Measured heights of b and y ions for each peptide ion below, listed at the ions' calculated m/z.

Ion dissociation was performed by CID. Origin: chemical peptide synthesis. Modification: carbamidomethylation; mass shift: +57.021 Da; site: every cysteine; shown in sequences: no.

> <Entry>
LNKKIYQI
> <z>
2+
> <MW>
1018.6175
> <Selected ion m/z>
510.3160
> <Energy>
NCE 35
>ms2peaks
228.134; 0.10 "b2"
242.666; 0.07 "b4^2+"
260.160; 0.05 "y2"
356.229; 0.04 "b3"
380.739; 0.02 "b6^2+"
396.753; 0.07 "y6^2+"
423.224; 0.12 "y3"
444.769; 0.40 "b7^2+"
453.774; 1.00 "y7^2+"
484.324; 0.10 "b4"
536.308; 0.02 "y4"
597.408; 0.16 "b5"
664.403; 0.18 "y5"
760.472; 0.16 "b6"
792.498; 0.25 "y6"
888.530; 0.06 "b7"
906.541; 0.04 "y7"

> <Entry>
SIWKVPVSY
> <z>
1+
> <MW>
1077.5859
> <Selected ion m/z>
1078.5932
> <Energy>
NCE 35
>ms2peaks
387.203; 0.05 "b3"
465.234; 0.04 "y4"
515.298; 0.14 "b4"
564.303; 0.04 "y5"
614.366; 1.00 "b5"
692.398; 0.05 "y6"
711.419; 0.02 "b6"
810.487; 0.09 "b7"
878.477; 0.06 "y7"
897.519; 0.16 "b8"

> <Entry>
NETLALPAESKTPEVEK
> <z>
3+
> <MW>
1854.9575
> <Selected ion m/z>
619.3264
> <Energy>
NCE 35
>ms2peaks
244.093; 0.12 "b2"
345.140; 0.04 "b3"
458.225; 0.03 "b4"
459.251; 0.04 "y8^2+"
504.266; 0.01 "y4"
529.262; 0.03 "b5"
601.319; 0.09 "y5"
607.817; 0.37 "y11^2+"
642.346; 0.02 "b6"
664.359; 0.22 "y12^2+"
699.877; 0.57 "y13^2+"
702.367; 0.02 "y6"
756.419; 0.48 "y14^2+"
806.943; 1.00 "y15^2+"
855.433; 0.01 "b16^2+"
871.465; 0.02 "y16^2+"

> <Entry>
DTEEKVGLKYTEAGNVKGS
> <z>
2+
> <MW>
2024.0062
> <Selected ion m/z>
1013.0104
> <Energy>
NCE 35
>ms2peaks
291.166; 0.03 "y3"
346.124; 0.01 "b3"
390.235; 0.03 "y4"
475.167; 0.13 "b4"
504.278; 0.03 "y5"
561.299; 0.09 "y6"
603.262; 0.08 "b5"
632.336; 0.20 "y7"
633.838; 0.05 "y12^2+"
662.349; 0.02 "y13^2+"
697.346; 0.02 "b12^2+"
702.330; 0.40 "b6"
711.883; 0.02 "y14^2+"
732.864; 0.02 "b13^2+"
759.352; 0.14 "b7"
761.379; 0.11 "y8"
775.930; 0.21 "y15^2+"
818.397; 0.16 "b15^2+"
840.452; 0.32 "y16^2+"
862.427; 0.19 "y9"
867.931; 0.37 "b16^2+"
872.436; 0.25 "b8"
904.973; 0.10 "y17^2+"
931.978; 0.68 "b17^2+"
955.497; 1.00 "y18^2+"
960.489; 0.54 "b18^2+"
1000.531; 0.10 "b9"
1025.490; 0.22 "y10"
1153.585; 0.30 "y11"
1163.594; 0.13 "b10"
1264.642; 0.10 "b11"
1266.669; 0.11 "y12"
1323.690; 0.60 "y13"
1393.685; 0.23 "b12"
1422.759; 0.28 "y14"
1464.722; 0.13 "b13"
1521.743; 0.06 "b14"
1550.854; 0.03 "y15"
1635.786; 0.09 "b15"
1734.854; 0.19 "b16"

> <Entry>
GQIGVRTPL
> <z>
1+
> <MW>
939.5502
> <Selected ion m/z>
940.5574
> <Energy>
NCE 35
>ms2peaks
299.171; 0.01 "b3"
330.202; 0.03 "y3"
356.193; 0.04 "b4"
455.261; 0.17 "b5"
486.303; 0.06 "y4"
585.372; 0.01 "y5"
611.362; 1.00 "b6"
642.393; 0.10 "y6"
712.410; 0.64 "b7"
755.477; 0.14 "y7"
809.463; 0.17 "b8"
883.536; 0.03 "y8"

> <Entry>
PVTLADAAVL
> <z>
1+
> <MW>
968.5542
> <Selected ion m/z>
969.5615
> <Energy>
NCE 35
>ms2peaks
411.260; 0.02 "b4"
482.297; 0.05 "b5"
597.324; 0.12 "b6"
668.361; 0.14 "b7"
739.398; 0.62 "b8"
838.467; 1.00 "b9"